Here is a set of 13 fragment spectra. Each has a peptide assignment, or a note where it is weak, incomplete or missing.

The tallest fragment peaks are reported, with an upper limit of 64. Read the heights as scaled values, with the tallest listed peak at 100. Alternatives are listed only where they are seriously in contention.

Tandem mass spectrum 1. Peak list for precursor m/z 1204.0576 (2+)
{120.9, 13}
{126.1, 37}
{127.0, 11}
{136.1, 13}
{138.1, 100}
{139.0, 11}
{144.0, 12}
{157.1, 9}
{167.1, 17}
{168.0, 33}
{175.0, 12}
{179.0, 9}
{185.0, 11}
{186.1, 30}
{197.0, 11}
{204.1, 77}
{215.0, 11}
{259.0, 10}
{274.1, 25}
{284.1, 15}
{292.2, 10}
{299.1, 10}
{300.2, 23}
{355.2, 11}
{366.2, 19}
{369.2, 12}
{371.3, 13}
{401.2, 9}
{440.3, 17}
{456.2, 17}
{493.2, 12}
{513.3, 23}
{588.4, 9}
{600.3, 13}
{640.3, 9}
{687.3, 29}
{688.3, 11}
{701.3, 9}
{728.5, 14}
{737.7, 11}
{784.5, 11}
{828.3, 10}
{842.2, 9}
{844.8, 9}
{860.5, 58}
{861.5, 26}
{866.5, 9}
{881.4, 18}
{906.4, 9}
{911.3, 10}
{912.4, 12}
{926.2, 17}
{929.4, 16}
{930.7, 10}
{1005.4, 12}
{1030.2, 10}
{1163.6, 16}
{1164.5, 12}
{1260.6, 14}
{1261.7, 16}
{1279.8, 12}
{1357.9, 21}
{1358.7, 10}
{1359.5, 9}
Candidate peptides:
1. LADVSAPSGGPPPPHS[Phospho]PYSGPPSR | almost certain
Backbone bonds with an ion: 10 of 23
Source protein: SRC kinase signaling inhibitor 1 (Srcin1, Q9QWI6)
Order not fixed by the main ion series: L1-A2, V4-A6, P7-P11, P14-S16, P17-Y18, P21-S23
What each peak is: 175.0 is y1, 456.2 is y4, 513.3 is y5, 600.3 is y6, 860.5 is y8, 1261.7 is y11, 728.5 is y13++, 926.2 is y18++, 185.0 is b2, 300.2 is b3, 929.4 is y9-H3PO4, 1163.6 is y11-H3PO4, 1260.6 is y12-H3PO4, 167.1 is b2-H2O, 371.3 is a4, 157.1 is a2 or y1-H2O, 136.1 is imm. Y, 861.5 is y8 13C

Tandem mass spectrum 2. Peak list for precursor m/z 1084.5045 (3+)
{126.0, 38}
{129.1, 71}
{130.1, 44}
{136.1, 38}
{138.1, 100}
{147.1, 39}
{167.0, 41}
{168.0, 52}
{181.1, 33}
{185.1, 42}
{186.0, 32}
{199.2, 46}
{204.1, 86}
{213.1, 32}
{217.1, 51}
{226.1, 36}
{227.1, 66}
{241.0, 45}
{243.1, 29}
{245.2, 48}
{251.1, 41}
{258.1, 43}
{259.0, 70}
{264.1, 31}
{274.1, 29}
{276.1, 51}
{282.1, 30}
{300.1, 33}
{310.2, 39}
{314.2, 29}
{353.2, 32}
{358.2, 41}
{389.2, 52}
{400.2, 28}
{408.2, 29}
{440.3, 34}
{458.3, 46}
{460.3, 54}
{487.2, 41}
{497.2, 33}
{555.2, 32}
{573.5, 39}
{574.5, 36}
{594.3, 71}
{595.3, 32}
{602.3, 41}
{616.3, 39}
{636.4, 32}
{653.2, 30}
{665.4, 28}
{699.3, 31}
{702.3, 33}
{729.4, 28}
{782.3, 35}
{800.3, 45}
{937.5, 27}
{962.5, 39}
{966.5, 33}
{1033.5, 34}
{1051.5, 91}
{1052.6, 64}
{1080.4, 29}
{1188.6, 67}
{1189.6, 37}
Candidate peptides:
1. KLESPPPSTNPFLEDETT[Phospho]PEMEELALEK | highly likely
2. KLESPPPSTNPFLEDET[Phospho]TPEMEELALEK | less likely
Backbone bonds with an ion: 11 of 27
Source protein: Vacuolar protein sorting-associated protein 53 homolog (Vps53, Q8CCB4)
Order not fixed by the main ion series: K1-S4, P5-T9, P11-T18, P19-E20, M21-E22
What each peak is (top candidate): 147.1 is y1, 276.1 is y2, 389.2 is y3, 460.3 is y4, 573.5 is y5, 702.3 is y6, 962.5 is y8, 1188.6 is y10, 458.3 is b4, 937.5 is b9, 1051.5 is b10, 129.1 is y1-H2O, 353.2 is b3-H2O, 440.3 is b4-H2O, 1189.6 is y10 13C

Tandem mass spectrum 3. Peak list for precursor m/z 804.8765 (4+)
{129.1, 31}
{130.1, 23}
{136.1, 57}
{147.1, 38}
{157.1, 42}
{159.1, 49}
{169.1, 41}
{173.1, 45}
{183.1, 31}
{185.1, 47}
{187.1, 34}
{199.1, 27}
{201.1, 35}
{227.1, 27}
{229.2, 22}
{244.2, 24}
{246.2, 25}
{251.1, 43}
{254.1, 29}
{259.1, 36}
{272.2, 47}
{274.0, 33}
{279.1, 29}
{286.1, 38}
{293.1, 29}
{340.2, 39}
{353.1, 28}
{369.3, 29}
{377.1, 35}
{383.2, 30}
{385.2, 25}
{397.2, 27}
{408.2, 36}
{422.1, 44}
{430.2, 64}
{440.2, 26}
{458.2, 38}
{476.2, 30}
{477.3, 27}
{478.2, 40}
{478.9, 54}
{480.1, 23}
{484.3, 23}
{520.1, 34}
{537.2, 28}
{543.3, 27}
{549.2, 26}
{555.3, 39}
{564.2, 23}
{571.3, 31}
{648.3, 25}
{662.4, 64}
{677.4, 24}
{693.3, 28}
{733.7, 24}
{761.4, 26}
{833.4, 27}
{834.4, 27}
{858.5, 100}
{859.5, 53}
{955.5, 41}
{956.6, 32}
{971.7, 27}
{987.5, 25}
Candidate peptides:
1. SPSWISASMTEPLEHAEGVAT[Phospho]PPVGEVTEK | more likely than not
2. SPSWISAS[Phospho]MTEPLEHAEGVATPPVGEVTEK | less likely
3. SPSWISASMT[Phospho]EPLEHAEGVATPPVGEVTEK | less likely
Source protein: A-kinase anchor protein 12 (Akap12, Q9WTQ5)
What each peak is (top candidate): 147.1 is y1, 377.1 is y3, 476.2 is y4, 662.4 is y6, 761.4 is y7, 858.5 is y8, 955.5 is y9, 185.1 is b2, 272.2 is b3, 458.2 is b4, 571.3 is b5, 129.1 is y1-H2O, 254.1 is b3-H2O, 440.2 is b4-H2O, 157.1 is a2, 543.3 is a5, 648.3 is y18+++ or y19-H3PO4+++, 971.7 is y19-H3PO4++ or y18++, 159.1 is imm. W, 859.5 is y8 13C

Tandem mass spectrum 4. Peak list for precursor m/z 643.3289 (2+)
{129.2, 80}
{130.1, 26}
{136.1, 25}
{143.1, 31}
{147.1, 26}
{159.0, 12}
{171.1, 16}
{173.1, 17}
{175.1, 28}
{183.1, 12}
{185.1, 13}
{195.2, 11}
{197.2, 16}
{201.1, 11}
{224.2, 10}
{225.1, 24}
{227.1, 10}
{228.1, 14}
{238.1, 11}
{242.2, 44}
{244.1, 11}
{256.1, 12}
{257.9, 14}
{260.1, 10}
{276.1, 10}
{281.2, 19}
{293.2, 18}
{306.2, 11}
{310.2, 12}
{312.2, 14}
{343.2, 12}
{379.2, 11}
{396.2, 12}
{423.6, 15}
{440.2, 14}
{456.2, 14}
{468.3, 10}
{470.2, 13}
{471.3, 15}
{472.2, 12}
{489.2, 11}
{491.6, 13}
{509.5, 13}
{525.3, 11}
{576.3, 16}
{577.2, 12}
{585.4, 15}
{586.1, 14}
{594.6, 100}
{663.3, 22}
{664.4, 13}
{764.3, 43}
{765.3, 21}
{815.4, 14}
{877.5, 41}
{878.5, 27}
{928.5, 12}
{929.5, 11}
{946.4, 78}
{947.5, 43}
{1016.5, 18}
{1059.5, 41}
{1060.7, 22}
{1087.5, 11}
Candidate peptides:
1. KLS[Phospho]LTSSLNSR | almost certain
Backbone bonds with an ion: 7 of 10
Source protein: Ras-specific guanine nucleotide-releasing factor 2 (Rasgrf2, P70392)
Order not fixed by the main ion series: K1-L2, L8-S10
What each peak is: 175.1 is y1, 489.2 is y4, 576.3 is y5, 663.3 is y6, 764.3 is y7, 877.5 is y8, 242.2 is b2, 471.3 is y4-H2O, 946.4 is y9-H3PO4, 1059.5 is y10-H3PO4, 224.2 is b2-H2O, 225.1 is b2-NH3, 525.3 is b5-H3PO4, 594.6 is parent-H3PO4++, 765.3 is y7 13C, 878.5 is y8 13C, 947.5 is y9-H3PO4 13C, 1060.7 is y10-H3PO4 13C

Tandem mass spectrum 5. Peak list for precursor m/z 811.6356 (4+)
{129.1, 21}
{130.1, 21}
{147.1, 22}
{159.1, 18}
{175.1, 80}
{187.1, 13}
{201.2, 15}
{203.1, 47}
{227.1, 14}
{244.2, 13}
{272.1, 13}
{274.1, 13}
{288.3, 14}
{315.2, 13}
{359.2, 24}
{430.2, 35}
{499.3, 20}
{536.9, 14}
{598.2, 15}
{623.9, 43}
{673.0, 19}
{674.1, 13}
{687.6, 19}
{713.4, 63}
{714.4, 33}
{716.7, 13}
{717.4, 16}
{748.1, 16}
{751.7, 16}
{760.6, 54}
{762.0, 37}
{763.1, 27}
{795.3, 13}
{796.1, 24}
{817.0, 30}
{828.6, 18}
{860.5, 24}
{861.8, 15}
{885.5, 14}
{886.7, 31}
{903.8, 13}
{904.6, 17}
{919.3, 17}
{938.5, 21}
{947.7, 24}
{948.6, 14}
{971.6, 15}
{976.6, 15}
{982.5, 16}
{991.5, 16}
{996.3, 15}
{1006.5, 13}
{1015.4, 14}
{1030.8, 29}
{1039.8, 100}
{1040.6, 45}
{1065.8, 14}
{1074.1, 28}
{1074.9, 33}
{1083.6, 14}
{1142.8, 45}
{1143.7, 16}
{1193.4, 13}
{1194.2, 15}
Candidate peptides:
1. MAMGVSALTHS[Phospho]PSSSSISSVSSVASSVGGRPSR | more likely than not
2. MAMGVS[Phospho]ALTHSPSSSSISSVSSVASSVGGRPSR | less likely
Source protein: CAP-Gly domain-containing linker protein 2 (Clip2, Q9Z0H8)
What each peak is (top candidate): 175.1 is y1, 359.2 is y3, 315.2 is y6++, 536.9 is y11++, 623.9 is y13++, 760.6 is y16++, 817.0 is y17++, 860.5 is y18++, 903.8 is y19++, 947.7 is y20++, 1039.8 is y22++, 828.6 is y25+++, 203.1 is b2, 244.2 is y2-H2O, 885.5 is y9-NH3, 1074.1 is y23-H3PO4++, 1142.8 is y24-H3PO4++, 1193.4 is y25-H3PO4++

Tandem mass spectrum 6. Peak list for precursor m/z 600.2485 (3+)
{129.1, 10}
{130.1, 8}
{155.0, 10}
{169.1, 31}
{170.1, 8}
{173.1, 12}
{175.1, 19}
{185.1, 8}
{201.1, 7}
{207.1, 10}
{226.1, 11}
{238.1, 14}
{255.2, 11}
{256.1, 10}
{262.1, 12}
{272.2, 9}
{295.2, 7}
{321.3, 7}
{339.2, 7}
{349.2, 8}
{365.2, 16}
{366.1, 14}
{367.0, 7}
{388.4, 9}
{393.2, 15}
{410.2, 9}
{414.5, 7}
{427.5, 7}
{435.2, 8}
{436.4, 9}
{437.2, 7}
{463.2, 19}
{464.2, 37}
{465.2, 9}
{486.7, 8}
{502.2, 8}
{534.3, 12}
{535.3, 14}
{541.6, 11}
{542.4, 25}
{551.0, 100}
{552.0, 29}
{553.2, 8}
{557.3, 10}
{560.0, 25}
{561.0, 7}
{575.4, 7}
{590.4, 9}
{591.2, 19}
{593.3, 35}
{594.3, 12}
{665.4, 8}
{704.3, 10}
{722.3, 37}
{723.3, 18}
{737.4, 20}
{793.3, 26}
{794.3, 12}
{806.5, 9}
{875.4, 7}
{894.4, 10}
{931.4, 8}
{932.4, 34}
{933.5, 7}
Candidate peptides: no confident match

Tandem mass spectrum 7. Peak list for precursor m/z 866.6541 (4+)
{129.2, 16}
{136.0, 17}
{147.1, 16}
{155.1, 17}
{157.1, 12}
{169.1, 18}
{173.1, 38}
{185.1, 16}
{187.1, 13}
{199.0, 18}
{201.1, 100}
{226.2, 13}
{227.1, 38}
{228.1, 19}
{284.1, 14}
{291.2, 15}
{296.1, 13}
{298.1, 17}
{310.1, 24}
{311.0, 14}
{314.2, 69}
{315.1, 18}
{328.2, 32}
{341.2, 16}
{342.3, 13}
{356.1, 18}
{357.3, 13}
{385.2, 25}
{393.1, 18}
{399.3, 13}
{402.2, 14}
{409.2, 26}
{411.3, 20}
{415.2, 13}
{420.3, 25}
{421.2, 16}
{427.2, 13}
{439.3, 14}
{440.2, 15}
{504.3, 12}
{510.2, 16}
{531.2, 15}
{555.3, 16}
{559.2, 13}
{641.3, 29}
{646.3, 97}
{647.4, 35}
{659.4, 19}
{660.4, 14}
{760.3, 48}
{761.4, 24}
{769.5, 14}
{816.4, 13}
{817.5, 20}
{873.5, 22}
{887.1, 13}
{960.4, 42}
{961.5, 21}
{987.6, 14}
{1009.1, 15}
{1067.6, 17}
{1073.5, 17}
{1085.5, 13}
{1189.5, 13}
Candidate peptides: no reliable match

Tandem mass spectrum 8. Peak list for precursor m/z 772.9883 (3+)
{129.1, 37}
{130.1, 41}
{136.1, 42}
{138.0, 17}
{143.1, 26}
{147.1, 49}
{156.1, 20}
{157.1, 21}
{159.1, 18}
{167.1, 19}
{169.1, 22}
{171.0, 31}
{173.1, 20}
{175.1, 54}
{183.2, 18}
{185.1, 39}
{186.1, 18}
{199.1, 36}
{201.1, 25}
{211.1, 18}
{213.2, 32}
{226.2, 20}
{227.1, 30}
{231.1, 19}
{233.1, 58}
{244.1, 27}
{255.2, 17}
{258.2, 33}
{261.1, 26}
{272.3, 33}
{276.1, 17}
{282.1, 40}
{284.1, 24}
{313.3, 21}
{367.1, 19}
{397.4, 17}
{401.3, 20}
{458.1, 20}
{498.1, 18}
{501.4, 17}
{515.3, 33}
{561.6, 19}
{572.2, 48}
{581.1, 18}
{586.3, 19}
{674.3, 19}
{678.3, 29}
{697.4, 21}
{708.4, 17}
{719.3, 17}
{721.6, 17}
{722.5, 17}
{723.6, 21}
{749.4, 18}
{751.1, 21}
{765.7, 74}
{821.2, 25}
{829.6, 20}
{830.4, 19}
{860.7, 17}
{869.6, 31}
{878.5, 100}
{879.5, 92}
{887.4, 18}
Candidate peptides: unassigned

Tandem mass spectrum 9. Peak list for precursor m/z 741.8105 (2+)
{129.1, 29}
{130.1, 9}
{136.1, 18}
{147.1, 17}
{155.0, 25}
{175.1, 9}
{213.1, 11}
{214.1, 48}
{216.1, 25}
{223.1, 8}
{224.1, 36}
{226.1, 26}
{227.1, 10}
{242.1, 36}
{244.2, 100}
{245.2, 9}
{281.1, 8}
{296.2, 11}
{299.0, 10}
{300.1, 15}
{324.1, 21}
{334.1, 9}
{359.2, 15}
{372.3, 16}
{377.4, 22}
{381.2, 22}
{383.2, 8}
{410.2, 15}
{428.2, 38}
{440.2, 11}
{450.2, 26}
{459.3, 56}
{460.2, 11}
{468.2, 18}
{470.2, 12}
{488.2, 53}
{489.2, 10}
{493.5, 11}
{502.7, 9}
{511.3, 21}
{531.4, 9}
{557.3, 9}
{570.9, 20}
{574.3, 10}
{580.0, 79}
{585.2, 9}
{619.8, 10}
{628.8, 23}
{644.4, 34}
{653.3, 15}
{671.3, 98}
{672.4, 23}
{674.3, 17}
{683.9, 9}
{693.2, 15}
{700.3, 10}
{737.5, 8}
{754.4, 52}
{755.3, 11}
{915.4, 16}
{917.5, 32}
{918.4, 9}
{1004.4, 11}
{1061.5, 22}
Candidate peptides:
1. [Gln->pyro-Glu]-QDPGSYT[Phospho]PDSKPK | highly likely
2. [Gln->pyro-Glu]-QDPGS[Phospho]YTPDSKPK | less likely
Backbone bonds with an ion: 10 of 12
Source protein: Membrane protein MLC1 (Mlc1, Q8VHK5)
Order not fixed by the main ion series: Q1-D2, Y6-T7
What each peak is (top candidate): 147.1 is y1, 244.2 is y2, 372.3 is y3, 459.3 is y4, 574.3 is y5, 671.3 is y6, 628.8 is y11++, 227.1 is b2, 324.1 is b3, 381.2 is b4, 468.2 is b5, 129.1 is y1-H2O, 226.1 is y2-H2O, 557.3 is y5-NH3, 653.3 is y6-H2O, 754.4 is y7-H3PO4, 917.5 is y8-H3PO4, 1004.4 is y9-H3PO4, 1061.5 is y10-H3PO4, 531.4 is y10-H3PO4++, 580.0 is y11-H3PO4++, 450.2 is b5-H2O, 296.2 is a3, 440.2 is a5, 619.8 is b12-H3PO4++ or y11-H2O++, 136.1 is imm. Y, 460.2 is y4 13C, 672.4 is y6 13C, 755.3 is y7-H3PO4 13C, 918.4 is y8-H3PO4 13C

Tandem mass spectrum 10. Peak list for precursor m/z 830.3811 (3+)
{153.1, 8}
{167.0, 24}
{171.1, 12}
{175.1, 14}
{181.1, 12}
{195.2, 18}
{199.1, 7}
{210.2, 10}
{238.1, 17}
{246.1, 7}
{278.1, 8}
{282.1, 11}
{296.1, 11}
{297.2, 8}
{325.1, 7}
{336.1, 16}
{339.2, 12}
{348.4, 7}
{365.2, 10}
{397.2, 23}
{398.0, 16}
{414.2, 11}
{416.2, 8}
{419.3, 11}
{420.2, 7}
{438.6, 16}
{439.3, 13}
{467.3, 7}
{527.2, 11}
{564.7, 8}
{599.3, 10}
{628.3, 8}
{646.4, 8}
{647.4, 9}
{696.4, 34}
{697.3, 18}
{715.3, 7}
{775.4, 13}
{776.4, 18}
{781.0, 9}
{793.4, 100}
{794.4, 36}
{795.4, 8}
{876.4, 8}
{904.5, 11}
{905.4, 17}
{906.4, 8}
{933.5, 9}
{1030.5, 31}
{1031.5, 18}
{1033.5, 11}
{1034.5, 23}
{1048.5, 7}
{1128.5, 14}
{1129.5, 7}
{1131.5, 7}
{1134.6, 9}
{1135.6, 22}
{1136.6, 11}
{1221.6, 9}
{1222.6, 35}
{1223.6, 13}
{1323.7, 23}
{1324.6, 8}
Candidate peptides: not identified

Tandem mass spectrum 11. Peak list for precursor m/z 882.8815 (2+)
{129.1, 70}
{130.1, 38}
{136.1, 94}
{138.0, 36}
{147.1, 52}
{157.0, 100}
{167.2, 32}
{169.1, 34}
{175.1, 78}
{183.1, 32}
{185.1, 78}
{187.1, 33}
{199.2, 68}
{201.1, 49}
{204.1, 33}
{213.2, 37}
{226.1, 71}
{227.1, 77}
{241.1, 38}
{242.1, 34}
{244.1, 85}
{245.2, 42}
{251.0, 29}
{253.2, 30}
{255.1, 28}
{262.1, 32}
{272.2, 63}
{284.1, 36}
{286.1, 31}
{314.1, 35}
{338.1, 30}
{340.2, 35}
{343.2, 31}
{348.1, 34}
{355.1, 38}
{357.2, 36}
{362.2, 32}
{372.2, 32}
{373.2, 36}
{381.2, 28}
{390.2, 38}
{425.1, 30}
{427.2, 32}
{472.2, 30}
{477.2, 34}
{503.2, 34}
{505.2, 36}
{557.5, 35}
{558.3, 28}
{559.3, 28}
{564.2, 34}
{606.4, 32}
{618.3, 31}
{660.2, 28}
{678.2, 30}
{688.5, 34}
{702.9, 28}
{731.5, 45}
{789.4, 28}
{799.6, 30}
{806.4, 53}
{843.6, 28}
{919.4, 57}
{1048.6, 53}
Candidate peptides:
1. ALSDS[Phospho]YELSTDLQDK | more likely than not
2. ALS[Phospho]DSYELSTDLQDK | less likely
Source protein: IQ motif and SEC7 domain-containing protein 2 (Iqsec2, Q5DU25)
What each peak is (top candidate): 147.1 is y1, 262.1 is y2, 390.2 is y3, 503.2 is y4, 618.3 is y5, 806.4 is y7, 919.4 is y8, 1048.6 is y9, 606.4 is y10++, 185.1 is b2, 272.2 is b3, 129.1 is y1-H2O, 789.4 is y7-NH3, 255.1 is b3-NH3, 157.0 is a2, 244.1 is a3, 136.1 is imm. Y

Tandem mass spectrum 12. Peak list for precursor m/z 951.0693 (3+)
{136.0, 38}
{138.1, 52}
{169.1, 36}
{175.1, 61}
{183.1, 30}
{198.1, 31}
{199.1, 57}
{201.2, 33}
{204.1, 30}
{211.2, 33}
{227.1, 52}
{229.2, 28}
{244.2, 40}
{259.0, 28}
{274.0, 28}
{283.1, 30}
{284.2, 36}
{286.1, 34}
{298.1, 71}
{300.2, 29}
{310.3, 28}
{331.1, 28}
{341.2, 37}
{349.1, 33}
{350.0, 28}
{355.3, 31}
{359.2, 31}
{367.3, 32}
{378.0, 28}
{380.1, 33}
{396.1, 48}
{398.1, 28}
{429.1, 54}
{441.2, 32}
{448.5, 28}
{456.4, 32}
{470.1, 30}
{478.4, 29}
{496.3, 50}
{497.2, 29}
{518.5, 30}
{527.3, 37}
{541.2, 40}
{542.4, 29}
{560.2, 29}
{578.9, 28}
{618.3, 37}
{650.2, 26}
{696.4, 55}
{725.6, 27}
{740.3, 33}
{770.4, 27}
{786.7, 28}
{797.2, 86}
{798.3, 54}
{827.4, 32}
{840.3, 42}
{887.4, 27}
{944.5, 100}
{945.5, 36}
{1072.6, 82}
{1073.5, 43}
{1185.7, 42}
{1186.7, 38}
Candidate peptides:
1. S[Phospho]PMMPENAENEGDALLQFTAEFSSR | almost certain
Backbone bonds with an ion: 9 of 24
Source protein: FAS-associated factor 1 (Faf1, P54731)
Order not fixed by the main ion series: S1-M3, P5-A14, F18-T19, A20-E21, F22-S24
What each peak is: 175.1 is y1, 496.3 is y4, 696.4 is y6, 944.5 is y8, 1072.6 is y9, 1185.7 is y10, 650.2 is y11++, 396.1 is b3, 527.3 is b4, 331.1 is y3-H2O, 478.4 is y4-H2O, 298.1 is b3-H3PO4, 945.5 is y8 13C, 1073.5 is y9 13C, 1186.7 is y10 13C

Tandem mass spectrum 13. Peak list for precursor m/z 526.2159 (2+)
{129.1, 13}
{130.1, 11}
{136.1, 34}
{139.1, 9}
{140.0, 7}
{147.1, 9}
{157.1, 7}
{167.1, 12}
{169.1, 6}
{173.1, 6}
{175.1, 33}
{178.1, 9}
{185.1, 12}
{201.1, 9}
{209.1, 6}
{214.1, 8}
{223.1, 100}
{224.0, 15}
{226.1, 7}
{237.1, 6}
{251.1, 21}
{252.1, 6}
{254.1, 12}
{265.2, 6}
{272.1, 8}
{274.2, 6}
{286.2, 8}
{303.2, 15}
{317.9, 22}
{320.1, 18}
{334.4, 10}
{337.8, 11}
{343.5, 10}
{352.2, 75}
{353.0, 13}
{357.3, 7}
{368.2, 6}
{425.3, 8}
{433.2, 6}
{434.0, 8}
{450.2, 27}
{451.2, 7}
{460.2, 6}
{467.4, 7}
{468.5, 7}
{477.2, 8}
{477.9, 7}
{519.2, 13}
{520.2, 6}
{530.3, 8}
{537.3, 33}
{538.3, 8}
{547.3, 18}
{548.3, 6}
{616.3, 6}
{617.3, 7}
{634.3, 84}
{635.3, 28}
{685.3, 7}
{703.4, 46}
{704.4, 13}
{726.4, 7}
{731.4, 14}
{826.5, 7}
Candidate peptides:
1. SYS[Phospho]PSFQR | almost certain
Backbone bonds with an ion: 6 of 7
Source protein: Rho GTPase-activating protein 23 (Arhgap23, Q69ZH9)
Order not fixed by the main ion series: S1-Y2
What each peak is: 175.1 is y1, 303.2 is y2, 450.2 is y3, 537.3 is y4, 634.3 is y5, 317.9 is y5++, 251.1 is b2, 157.1 is y1-H2O, 286.2 is y2-NH3, 433.2 is y3-NH3, 519.2 is y4-H2O, 616.3 is y5-H2O, 617.3 is y5-NH3, 703.4 is y6-H3PO4, 352.2 is y6-H3PO4++, 320.1 is b3-H3PO4, 223.1 is a2, 136.1 is imm. Y, 451.2 is y3 13C, 538.3 is y4 13C, 635.3 is y5 13C, 704.4 is y6-H3PO4 13C

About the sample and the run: This sample is of Mus musculus origin. Instrument = Orbitrap Fusion Lumos. Fragments were measured at unit resolution, so match them within 0.5 m/z.